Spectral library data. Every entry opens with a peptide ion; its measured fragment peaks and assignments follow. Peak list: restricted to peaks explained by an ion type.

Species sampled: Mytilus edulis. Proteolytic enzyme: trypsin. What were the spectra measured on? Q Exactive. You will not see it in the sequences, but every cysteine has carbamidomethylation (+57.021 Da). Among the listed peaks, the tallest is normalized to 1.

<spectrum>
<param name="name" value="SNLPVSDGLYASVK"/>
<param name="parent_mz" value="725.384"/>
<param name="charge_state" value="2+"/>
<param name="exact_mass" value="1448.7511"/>
<mass>129.102 130.086 136.076 147.113 174.087 185.055 202.082 399.185 404.250 567.310 568.309 737.415 835.426 852.434 939.473 1038.540 1135.600</mass>
<rel>0.78 0.20 0.62 0.31 0.07 0.13 1.00 0.06 0.06 0.06 0.20 0.06 0.14 0.07 0.54 0.16 0.53</rel>
<ann>"y1-H2O" "y1-NH3" "imm Y" "y1" "a2" "b2-NH3" "b2" "int(PVSD)" "y4" "y5" "y11++" "y7" "y8-NH3" "y8" "y9" "y10" "y11"</ann>
</spectrum>
P(correct): 0.99

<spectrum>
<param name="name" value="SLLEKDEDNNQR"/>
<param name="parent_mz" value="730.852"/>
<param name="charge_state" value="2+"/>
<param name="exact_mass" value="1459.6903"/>
<mass>101.071 102.055 173.128 175.118 199.180 201.123 215.138 227.175 243.133 286.150 303.177 314.207 501.215 509.728 531.257 565.247 574.252 630.793 646.289 721.842 775.330 890.354 1018.449 1130.455 1147.498 1260.572 1261.581</mass>
<rel>0.19 0.06 0.80 0.25 0.07 0.69 0.05 0.06 0.08 0.05 0.06 0.18 0.06 0.18 0.43 0.07 0.07 0.17 0.22 0.08 0.41 1.00 0.65 0.17 0.53 0.23 0.26</rel>
<ann>"imm Q" "imm E" "a2" "y1" "int(LL-CO)" "b2" "int(LE-CO)" "int(LL)" "int(LE)" "y2-NH3" "y2" "b3" "y8-NH3++" "y8++" "y4" "y9-H2O++" "y9++" "y10++" "y5" "prec-H2O++" "y6" "y7" "y8" "y9-NH3" "y9" "y10" "y10 iso1"</ann>
</spectrum>
P(correct): 0.99

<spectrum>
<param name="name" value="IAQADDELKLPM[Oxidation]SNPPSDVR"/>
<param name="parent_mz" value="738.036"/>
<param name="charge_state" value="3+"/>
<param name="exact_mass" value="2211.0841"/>
<mass>157.133 175.119 185.128 200.103 230.113 242.186 245.076 245.096 274.187 313.186 335.679 360.102 397.171 431.139 446.169 473.186 558.259 573.297 653.320 670.351 678.846 784.395 871.425 914.934 950.461 984.495 1051.514 1097.576 1115.512 1228.602</mass>
<rel>0.14 0.12 0.13 0.17 0.11 0.11 0.11 0.08 0.75 0.15 0.14 0.15 0.13 0.13 0.08 0.07 0.11 0.28 0.09 1.00 0.08 0.11 0.24 0.07 0.13 0.10 0.69 0.08 0.78 0.19</rel>
<ann>"a2" "y1" "b2" "int(AQ)" "y4-NH3++" "int(LK)" "int(DE)" "int(PM[Oxidation])" "y2" "b3" "y6++" "int(DDE)" "int(PPSD)" "int(ADDE)" "int(PM[Oxidation]SN)" "int(DDEL)" "y10++" "y5" "y6-NH3" "y6" "y12++" "y7" "y8" "y16++" "y17++" "b9" "y10-CH4SO" "b10" "y10" "y11"</ann>
</spectrum>
P(correct): 0.99